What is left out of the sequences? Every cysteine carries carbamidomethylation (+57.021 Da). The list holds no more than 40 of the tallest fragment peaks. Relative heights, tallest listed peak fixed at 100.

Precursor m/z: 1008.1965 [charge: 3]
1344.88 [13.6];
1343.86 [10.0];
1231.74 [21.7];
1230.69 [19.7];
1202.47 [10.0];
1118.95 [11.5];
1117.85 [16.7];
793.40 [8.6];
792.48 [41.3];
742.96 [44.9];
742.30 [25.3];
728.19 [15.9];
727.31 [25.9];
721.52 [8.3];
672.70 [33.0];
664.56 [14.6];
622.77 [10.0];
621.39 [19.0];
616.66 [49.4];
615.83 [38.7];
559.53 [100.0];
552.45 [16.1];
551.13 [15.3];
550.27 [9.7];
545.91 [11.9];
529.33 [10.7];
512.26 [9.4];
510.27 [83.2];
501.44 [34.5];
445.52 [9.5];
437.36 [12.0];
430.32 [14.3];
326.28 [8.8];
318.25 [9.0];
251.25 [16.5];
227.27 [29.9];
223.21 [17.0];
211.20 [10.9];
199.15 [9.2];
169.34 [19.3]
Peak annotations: 559.53 is y(5); 1117.85 is b(9); 1230.69 is b(10) +I; 1344.88 is b(11) +N; 1118.95 is b(9)+i
Top candidate: QQEEAEWESINVLLMMHGLKPLSLVK (prob. 0.50); else HIADLAGNPEVILPVPAFNVINGGSHAGNK at M+1 (prob. 0.15); else HIADLAGNPDLILPVPAFNVINGGSHAGNK at M+1 (prob. 0.05)

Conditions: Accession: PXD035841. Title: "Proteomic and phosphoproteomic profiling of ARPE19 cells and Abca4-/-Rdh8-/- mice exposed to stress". Species in the dataset: Homo sapiens and Mus musculus. Sample details: genotype: Abca4-/-Rdh8-/- double knockout; material: retina. The peptides come from proteins digested with trypsin. Fragmentation by HCD; spectra measured on Orbitrap Fusion Lumos. Fragment m/z values are accurate only to about 0.5.